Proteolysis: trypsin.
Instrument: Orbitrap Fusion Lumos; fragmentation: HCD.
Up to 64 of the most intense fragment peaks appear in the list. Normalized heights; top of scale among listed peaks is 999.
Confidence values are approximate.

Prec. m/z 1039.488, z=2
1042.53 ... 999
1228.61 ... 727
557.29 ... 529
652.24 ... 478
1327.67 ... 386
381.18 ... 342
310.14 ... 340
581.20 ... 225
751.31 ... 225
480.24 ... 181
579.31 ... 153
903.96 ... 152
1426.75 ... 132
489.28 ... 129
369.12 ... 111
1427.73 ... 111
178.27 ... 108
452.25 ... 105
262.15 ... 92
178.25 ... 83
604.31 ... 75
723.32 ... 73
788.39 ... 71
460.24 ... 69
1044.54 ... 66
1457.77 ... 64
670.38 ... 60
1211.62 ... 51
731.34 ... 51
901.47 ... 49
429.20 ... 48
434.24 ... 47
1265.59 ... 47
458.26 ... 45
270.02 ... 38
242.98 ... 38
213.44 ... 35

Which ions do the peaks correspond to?
mz,ion
262.15,y2 +SR
489.28,y4 +QV
604.31,y5 +D
1042.53,y9
1228.61,y10 +W
1327.67,y11 +V
1426.75,y12 +V
903.96,y16^2+
369.12,b3 +C[Carbamidomethyl]Q[Ammonia-loss]P
581.20,b5 +PD
652.24,b6 +A
751.31,b7 +V
310.14,int PPD
381.18,int PPDA
480.24,int PPDAV
579.31,int PPDAVV

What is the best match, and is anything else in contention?
C[Carbamidomethyl]Q[Ammonia-loss]PPDAVVWPQNVDQVSR
Conf.: 90%

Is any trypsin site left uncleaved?
The peptide contains none.

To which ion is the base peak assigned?
The ion y9 gives the peak at m/z 1042.53; it corresponds to the last 9 residues (PQNVDQVSR), charge 1+.

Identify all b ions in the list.
b3, b5, b6 and b7.

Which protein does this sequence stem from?
Probable D-lactate dehydrogenase, mitochondrial (Ldhd, Q7TNG8), residues 63 to 80.